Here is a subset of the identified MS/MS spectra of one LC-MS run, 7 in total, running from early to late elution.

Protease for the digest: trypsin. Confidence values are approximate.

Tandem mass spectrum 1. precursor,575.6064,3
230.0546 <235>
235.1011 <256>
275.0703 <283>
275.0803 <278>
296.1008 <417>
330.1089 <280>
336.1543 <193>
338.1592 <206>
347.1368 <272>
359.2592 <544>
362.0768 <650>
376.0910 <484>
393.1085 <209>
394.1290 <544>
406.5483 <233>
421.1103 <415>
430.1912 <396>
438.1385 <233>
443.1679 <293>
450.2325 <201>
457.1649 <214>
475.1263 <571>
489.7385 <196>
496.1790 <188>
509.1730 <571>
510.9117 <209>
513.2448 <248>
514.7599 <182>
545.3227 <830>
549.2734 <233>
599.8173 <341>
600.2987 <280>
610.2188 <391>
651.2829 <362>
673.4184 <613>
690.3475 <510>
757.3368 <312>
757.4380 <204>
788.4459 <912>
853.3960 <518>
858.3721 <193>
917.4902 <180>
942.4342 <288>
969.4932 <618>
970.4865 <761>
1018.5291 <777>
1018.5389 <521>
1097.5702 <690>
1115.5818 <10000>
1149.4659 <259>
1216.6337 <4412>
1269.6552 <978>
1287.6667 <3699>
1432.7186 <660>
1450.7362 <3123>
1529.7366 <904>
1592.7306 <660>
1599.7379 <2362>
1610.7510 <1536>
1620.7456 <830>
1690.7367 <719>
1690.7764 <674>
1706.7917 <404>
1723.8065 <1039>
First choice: NC[+57.0215]YATPTEDKADLVK 0.99
Precursor error: -6.6 ppm | Explained intensity: 65% | Protein's organism: Homo sapiens
Explained peaks: b2 (275.0803), YAT internal (336.1543), y3 (359.2592), b3-NH3 (421.1103), DKAD internal (430.1912), b3 (438.1385), y8-H2O²⁺ (450.2325), C[+57.0215]YAT internal (496.1790), b4 (509.1730), y5 (545.3227), y11-H2O²⁺ (599.8173), y11-NH3²⁺ (600.2987), b5 (610.2188), y6 (673.4184), y7 (788.4459), y8 (917.4902), y9 (1018.5389), y10-H2O (1097.5702), y10 (1115.5818), y11 (1216.6337), y12-H2O (1269.6552), y12 (1287.6667), y13-H2O (1432.7186), y13 (1450.7362), y14-H2O (1592.7306), y14 (1610.7510)

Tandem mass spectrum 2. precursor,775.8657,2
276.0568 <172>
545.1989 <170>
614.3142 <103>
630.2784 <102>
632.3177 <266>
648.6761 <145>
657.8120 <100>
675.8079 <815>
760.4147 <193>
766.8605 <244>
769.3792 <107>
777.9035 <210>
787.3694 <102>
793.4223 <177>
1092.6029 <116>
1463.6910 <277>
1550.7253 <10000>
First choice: SLC[+57.0215]DSIDKLNEEK 0.90
Precursor error: -8.1 ppm | Explained intensity: 16%
Explained peaks: b5-H2O (545.1989), y5-H2O (614.3142), y5 (632.3177), y11²⁺ (675.8079), y6 (760.4147), precursor-H2O²⁺ (766.8605), y12 (1463.6910)

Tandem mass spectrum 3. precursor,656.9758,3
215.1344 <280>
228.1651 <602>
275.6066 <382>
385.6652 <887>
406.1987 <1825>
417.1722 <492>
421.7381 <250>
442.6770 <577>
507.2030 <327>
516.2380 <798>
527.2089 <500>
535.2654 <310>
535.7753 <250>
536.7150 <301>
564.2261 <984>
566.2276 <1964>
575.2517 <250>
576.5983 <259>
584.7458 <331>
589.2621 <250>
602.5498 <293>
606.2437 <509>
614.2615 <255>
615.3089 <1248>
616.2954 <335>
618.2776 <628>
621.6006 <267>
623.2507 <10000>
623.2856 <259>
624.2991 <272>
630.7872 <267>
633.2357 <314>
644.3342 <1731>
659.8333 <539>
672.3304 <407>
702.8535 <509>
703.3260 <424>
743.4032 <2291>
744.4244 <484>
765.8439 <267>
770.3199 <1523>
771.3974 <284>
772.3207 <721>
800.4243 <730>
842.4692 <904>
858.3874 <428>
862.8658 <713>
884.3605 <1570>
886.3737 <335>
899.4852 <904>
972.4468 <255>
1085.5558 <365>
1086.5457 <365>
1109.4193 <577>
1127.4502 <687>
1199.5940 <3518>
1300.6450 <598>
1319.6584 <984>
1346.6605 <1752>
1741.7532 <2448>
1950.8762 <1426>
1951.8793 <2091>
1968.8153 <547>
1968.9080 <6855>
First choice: VKPGDFVVGGENFGC[+57.0215]GSSR 0.99
Precursor error: -5.3 ppm | Explained intensity: 73%
Explained peaks: b2 (228.1651), y7²⁺ (385.6652), y4 (406.1987), PGDF internal (417.1722), b8²⁺ (421.7381), y8²⁺ (442.6770), y9²⁺ (507.2030), PGDFV internal (516.2380), y10-NH3²⁺ (527.2089), y11²⁺ (564.2261), y5 (566.2276), PGDFVV internal (615.3089), y6 (623.2507), b6 (644.3342), b7 (743.4032), y7 (770.3199), b8 (842.4692), y17-NH3²⁺ (862.8658), y8 (884.3605), b9 (899.4852), b11 (1085.5558), y11-H2O (1109.4193), y11 (1127.4502), b12 (1199.5940), b13 (1346.6605), y17 (1741.7532), precursor (1968.9080)

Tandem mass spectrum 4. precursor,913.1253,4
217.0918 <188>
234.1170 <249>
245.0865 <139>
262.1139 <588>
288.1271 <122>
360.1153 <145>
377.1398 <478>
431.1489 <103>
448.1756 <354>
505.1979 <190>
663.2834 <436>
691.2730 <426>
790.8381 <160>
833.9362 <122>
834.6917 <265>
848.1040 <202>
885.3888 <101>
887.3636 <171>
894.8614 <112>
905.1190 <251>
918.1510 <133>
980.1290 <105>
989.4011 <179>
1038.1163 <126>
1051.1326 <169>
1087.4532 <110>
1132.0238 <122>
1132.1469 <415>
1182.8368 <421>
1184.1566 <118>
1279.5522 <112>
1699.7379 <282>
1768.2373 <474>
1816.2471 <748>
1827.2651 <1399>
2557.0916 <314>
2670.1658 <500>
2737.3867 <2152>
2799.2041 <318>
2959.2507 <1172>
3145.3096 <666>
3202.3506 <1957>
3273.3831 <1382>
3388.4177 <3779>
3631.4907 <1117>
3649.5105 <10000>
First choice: NFDAGWC[+57.0215]EIGASRNPC[+57.0215]DETYC[+57.0215]GPAAESEKETK 0.90
Precursor error: -12.9 ppm | Explained intensity: 72% | Protein's organism: Homo sapiens
Explained peaks: b2-NH3 (245.0865), b2 (262.1139), b3-NH3 (360.1153), b3 (377.1398), b4-NH3 (431.1489), b4 (448.1756), b5 (505.1979), a6 (663.2834), b6 (691.2730), y15 (1699.7379), y31²⁺ (1768.2373), y23 (2557.0916), y24 (2670.1658), y25 (2799.2041), y26 (2959.2507), y27 (3145.3096), y28 (3202.3506), b29 (3273.3831), y30 (3388.4177), precursor (3649.5105)

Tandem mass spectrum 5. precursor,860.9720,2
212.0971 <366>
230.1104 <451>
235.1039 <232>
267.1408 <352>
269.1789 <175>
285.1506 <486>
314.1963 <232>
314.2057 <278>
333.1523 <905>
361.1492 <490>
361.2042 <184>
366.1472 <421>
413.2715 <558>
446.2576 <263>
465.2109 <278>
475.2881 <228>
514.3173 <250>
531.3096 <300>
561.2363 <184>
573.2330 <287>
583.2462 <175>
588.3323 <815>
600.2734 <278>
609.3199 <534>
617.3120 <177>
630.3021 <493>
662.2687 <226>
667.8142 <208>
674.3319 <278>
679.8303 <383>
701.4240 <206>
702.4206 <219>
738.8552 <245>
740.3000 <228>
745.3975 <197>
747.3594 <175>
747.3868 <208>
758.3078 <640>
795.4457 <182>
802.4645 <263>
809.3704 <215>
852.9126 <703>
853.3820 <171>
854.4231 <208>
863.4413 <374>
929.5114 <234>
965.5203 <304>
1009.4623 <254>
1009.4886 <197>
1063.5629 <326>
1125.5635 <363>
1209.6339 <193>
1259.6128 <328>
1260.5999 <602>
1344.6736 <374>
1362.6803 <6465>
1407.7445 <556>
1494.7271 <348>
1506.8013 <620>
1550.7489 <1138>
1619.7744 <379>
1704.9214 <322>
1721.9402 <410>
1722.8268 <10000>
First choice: TIVVTGSGNVAIYAVEK 0.90
Precursor error: -6.5 ppm | Explained intensity: 9%
Explained peaks: b3 (314.2057), b4 (413.2715), y4 (446.2576), b5 (514.3173), y5 (609.3199), y15-NH3²⁺ (745.3975), y10 (1063.5629), y14 (1407.7445), y15 (1506.8013)
Further peaks fit a co-eluting peptide: ATGMPDGQYTLGGLDVK [z=2] - b3 (230.1104), b4 (361.1492), y3 (361.2042), y5 (531.3096), b6 (573.2330), y6 (588.3323), b8 (758.3078), y8 (802.4645), y9 (965.5203), y13 (1362.6803)

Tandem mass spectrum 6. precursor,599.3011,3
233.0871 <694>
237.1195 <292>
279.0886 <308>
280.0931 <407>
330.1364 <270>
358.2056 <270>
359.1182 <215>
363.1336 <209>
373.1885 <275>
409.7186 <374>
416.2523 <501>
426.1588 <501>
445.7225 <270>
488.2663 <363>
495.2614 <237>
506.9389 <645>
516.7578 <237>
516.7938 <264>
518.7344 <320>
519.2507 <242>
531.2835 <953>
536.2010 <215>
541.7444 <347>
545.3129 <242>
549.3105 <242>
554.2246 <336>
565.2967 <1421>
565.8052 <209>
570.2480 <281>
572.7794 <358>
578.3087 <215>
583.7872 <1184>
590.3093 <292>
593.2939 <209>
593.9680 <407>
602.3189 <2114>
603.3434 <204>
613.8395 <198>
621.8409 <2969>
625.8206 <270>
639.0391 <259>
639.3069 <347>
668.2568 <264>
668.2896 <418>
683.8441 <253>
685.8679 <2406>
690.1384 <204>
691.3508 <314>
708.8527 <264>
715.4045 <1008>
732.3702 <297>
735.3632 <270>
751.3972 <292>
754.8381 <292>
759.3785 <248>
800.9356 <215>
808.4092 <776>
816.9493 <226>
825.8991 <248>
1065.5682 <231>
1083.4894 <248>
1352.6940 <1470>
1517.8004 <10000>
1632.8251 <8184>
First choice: YDFQLREEIADQIR 0.99
Precursor error: -4.8 ppm | Explained intensity: 67%
Explained peaks: y6²⁺ (358.2056), y3 (416.2523), b3 (426.1588), y4 (531.2835), FQLR internal (545.3129), b4 (554.2246), y9²⁺ (565.2967), precursor-H2O³⁺ (593.2939), y5 (602.3189), y10²⁺ (621.8409), y11²⁺ (685.8679), y6 (715.4045), b12²⁺ (754.8381), y13-NH3²⁺ (808.4092), y12 (1517.8004), y13 (1632.8251)

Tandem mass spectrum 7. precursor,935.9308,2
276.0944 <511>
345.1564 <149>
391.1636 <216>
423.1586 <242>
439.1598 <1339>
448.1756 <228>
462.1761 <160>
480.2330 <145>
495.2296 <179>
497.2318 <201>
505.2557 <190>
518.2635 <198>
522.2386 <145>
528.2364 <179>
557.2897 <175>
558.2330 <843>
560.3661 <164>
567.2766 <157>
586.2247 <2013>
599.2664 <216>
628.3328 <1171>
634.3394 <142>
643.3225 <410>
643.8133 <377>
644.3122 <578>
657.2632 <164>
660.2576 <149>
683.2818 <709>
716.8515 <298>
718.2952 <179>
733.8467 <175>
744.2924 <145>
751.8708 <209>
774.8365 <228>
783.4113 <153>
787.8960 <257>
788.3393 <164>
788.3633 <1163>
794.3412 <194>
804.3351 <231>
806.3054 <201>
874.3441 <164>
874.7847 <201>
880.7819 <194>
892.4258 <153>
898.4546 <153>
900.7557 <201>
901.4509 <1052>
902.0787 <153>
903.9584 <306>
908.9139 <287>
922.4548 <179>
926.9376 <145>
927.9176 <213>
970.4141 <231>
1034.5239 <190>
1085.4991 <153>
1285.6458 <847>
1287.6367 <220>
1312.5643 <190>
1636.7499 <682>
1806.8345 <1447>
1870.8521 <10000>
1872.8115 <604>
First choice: YAGM[+15.9949]FPTWLC[+57.0215]PEQVR 0.99
Precursor error: -3.8 ppm | Explained intensity: 64%
Explained peaks: b4 (439.1598), a5 (558.2330), b5 (586.2247), y5 (628.3328), y10²⁺ (643.3225), b6 (683.2818), y11²⁺ (716.8515), y6 (788.3633), y7 (901.4509), precursor-H2O²⁺ (926.9376), b8 (970.4141), y10 (1285.6458), y13 (1636.7499), precursor (1870.8521)